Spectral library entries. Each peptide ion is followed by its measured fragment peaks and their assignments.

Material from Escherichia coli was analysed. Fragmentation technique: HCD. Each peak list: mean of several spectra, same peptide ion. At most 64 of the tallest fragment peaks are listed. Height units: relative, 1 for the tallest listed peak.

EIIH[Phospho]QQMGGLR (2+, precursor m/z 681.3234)
1. MZ 101.072 INT 0.07 imm. Q
2. MZ 110.072 INT 0.15 imm. H
3. MZ 124.523 INT 0.05
4. MZ 124.530 INT 0.07
5. MZ 124.541 INT 0.11
6. MZ 124.548 INT 0.16
7. MZ 124.553 INT 0.07
8. MZ 124.558 INT 0.33
9. MZ 124.563 INT 0.09
10. MZ 124.566 INT 0.07
11. MZ 124.572 INT 0.19
12. MZ 124.576 INT 0.23
13. MZ 124.582 INT 0.18
14. MZ 124.585 INT 0.15
15. MZ 124.591 INT 0.14
16. MZ 124.597 INT 0.38
17. MZ 124.602 INT 0.05
18. MZ 124.606 INT 0.16
19. MZ 124.612 INT 0.05
20. MZ 124.618 INT 0.14
21. MZ 124.626 INT 0.09
22. MZ 124.653 INT 0.04
23. MZ 129.066 INT 0.05
24. MZ 129.102 INT 0.05
25. MZ 175.119 INT 0.26 y1
26. MZ 185.165 INT 0.06
27. MZ 200.139 INT 0.06
28. MZ 201.123 INT 0.04
29. MZ 204.134 INT 0.07
30. MZ 213.160 INT 0.04
31. MZ 215.139 INT 0.07 a2
32. MZ 216.098 INT 0.06
33. MZ 228.135 INT 0.08 GGL internal
34. MZ 243.134 INT 0.05 b2
35. MZ 271.176 INT 0.05 y2-17
36. MZ 288.203 INT 1.00 y2
37. MZ 345.224 INT 0.04 y3
38. MZ 386.203 INT 0.04
39. MZ 394.143 INT 0.06
40. MZ 402.246 INT 0.15 y4
41. MZ 447.272 INT 0.04
42. MZ 454.729 INT 0.06
43. MZ 463.735 INT 0.19
44. MZ 475.267 INT 0.06
45. MZ 498.328 INT 0.11
46. MZ 520.278 INT 0.05
47. MZ 525.268 INT 0.09
48. MZ 533.286 INT 0.07 y5
49. MZ 573.310 INT 0.03
50. MZ 623.331 INT 0.14
51. MZ 623.826 INT 0.15
52. MZ 632.336 INT 0.47 p-98^2+
53. MZ 641.341 INT 0.12
54. MZ 653.335 INT 0.04
55. MZ 661.347 INT 0.07 y6
56. MZ 664.312 INT 0.06
57. MZ 679.316 INT 0.10
58. MZ 762.364 INT 0.04
59. MZ 771.391 INT 0.04
60. MZ 772.386 INT 0.05
61. MZ 789.405 INT 0.16 y7
62. MZ 926.463 INT 0.08
63. MZ 1078.500 INT 0.08
64. MZ 1384.455 INT 0.07
How sure: very high, 99%

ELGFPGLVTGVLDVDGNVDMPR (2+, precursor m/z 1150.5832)
1. MZ 165.304 INT 0.05
2. MZ 172.108 INT 0.05
3. MZ 175.119 INT 0.09 y1
4. MZ 177.102 INT 0.08
5. MZ 197.128 INT 0.07
6. MZ 215.139 INT 0.12 a2
7. MZ 223.107 INT 0.05
8. MZ 225.123 INT 0.19 b2-18
9. MZ 240.170 INT 0.11
10. MZ 242.150 INT 0.04
11. MZ 243.134 INT 0.12 b2
12. MZ 254.150 INT 0.12
13. MZ 268.165 INT 0.39 PGL internal
14. MZ 272.172 INT 0.21 y2
15. MZ 282.144 INT 0.08 b3-18
16. MZ 300.155 INT 0.31 b3
17. MZ 339.239 INT 0.22
18. MZ 367.234 INT 0.33 PGLV internal
19. MZ 397.208 INT 0.06
20. MZ 401.219 INT 0.12
21. MZ 403.212 INT 0.44 y3
22. MZ 419.229 INT 0.19 a4
23. MZ 429.213 INT 0.11 b4-18
24. MZ 447.224 INT 0.06 b4
25. MZ 450.271 INT 0.10
26. MZ 468.284 INT 0.11 PGLVT internal
27. MZ 496.276 INT 0.04
28. MZ 507.292 INT 0.03
29. MZ 516.282 INT 0.03
30. MZ 518.238 INT 0.10 y4
31. MZ 525.304 INT 0.09 PGLVTG internal
32. MZ 571.324 INT 0.04
33. MZ 583.287 INT 0.13 b6-18
34. MZ 596.377 INT 0.06
35. MZ 601.297 INT 0.05 b6
36. MZ 617.307 INT 0.05 y5
37. MZ 624.372 INT 0.15
38. MZ 686.390 INT 0.08 a7
39. MZ 696.372 INT 0.07 b7-18
40. MZ 714.385 INT 0.10 b7
41. MZ 737.456 INT 0.07
42. MZ 785.458 INT 0.06 a8
43. MZ 788.371 INT 0.57 y7
44. MZ 795.438 INT 0.04 b8-18
45. MZ 813.451 INT 0.09 b8
46. MZ 852.483 INT 0.08
47. MZ 903.397 INT 0.25 y8
48. MZ 918.469 INT 0.06 y18-18^2+
49. MZ 927.474 INT 0.47 y18^2+
50. MZ 1001.008 INT 0.04 y19^2+
51. MZ 1002.464 INT 0.33 y9
52. MZ 1066.575 INT 0.05
53. MZ 1117.492 INT 0.38 y10
54. MZ 1230.578 INT 0.60 y11
55. MZ 1329.647 INT 0.15 y12
56. MZ 1386.670 INT 0.55 y13
57. MZ 1451.735 INT 0.05
58. MZ 1469.705 INT 0.03 y14-18
59. MZ 1470.701 INT 0.04 y14-17
60. MZ 1487.715 INT 1.00 y14
61. MZ 1586.785 INT 0.47 y15
62. MZ 1699.870 INT 0.07 y16
63. MZ 1756.891 INT 0.12 y17
64. MZ 1853.944 INT 0.64 y18
How sure: very high, 99%

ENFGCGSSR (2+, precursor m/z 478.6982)
1. MZ 90.095 INT 0.61
2. MZ 92.564 INT 0.11
3. MZ 96.076 INT 0.05
4. MZ 101.072 INT 0.09
5. MZ 101.807 INT 0.05
6. MZ 102.055 INT 0.07 a1
7. MZ 110.072 INT 1.00
8. MZ 112.051 INT 0.25
9. MZ 115.543 INT 0.05
10. MZ 120.081 INT 0.48 imm. F
11. MZ 127.759 INT 0.06
12. MZ 129.103 INT 0.45
13. MZ 136.062 INT 0.09
14. MZ 136.076 INT 0.10
15. MZ 137.104 INT 0.09
16. MZ 137.117 INT 0.37
17. MZ 143.081 INT 0.05
18. MZ 151.079 INT 0.06
19. MZ 151.274 INT 0.05
20. MZ 152.057 INT 0.09
21. MZ 153.834 INT 0.05
22. MZ 160.727 INT 0.05
23. MZ 167.056 INT 0.22
24. MZ 167.093 INT 0.12
25. MZ 167.912 INT 0.06
26. MZ 175.120 INT 0.09 y1
27. MZ 175.206 INT 0.07
28. MZ 185.128 INT 0.08
29. MZ 200.432 INT 0.07
30. MZ 209.103 INT 0.05
31. MZ 211.787 INT 0.06
32. MZ 225.043 INT 0.11
33. MZ 227.040 INT 0.10
34. MZ 239.096 INT 0.23
35. MZ 240.095 INT 0.07
36. MZ 244.094 INT 0.07 b2
37. MZ 278.449 INT 0.06
38. MZ 287.534 INT 0.06
39. MZ 299.063 INT 0.14
40. MZ 301.060 INT 0.12
41. MZ 321.785 INT 0.05
42. MZ 384.544 INT 0.07
43. MZ 471.111 INT 0.07
44. MZ 509.215 INT 0.10 y5
45. MZ 511.638 INT 0.07
46. MZ 566.239 INT 0.21 y6
47. MZ 580.874 INT 0.06
48. MZ 646.673 INT 0.06
49. MZ 713.309 INT 0.09 y7
50. MZ 752.296 INT 0.08
51. MZ 857.650 INT 0.07
52. MZ 966.884 INT 0.06
How sure: very high, 99%